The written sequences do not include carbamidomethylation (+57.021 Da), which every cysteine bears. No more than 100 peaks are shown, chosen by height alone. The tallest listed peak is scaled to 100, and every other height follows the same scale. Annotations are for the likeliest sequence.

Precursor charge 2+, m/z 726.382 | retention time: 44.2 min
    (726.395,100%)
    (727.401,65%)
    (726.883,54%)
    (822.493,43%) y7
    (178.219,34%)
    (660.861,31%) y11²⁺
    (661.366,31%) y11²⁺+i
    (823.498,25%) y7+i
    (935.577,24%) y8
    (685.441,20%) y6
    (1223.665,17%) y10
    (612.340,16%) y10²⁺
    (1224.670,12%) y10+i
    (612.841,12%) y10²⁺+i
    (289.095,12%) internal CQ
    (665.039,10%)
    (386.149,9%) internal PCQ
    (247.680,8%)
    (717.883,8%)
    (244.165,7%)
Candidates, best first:
1. MPCQLHQVIVAR | highly likely, 90%
Calculated mass: 1450.7537 Da
Explained intensity: 47%
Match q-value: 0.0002
Protein match: Calpain-2 catalytic subunit (CAPN2, P17655)
Location: 638-649
Organism: Homo sapiens
Residues the ladder does not order: C3-Q4, Q7-R12

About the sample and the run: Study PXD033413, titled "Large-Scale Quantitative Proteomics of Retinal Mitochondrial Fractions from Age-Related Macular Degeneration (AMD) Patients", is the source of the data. The origin of the sample is Homo sapiens. Recorded for this sample: material: retinal pigment epithelium, organelle-enriched fraction; clinical group: no AMD (Minnesota Grading System stage 1). Protein cleavage by trypsin. These spectra were measured on Orbitrap Fusion Lumos.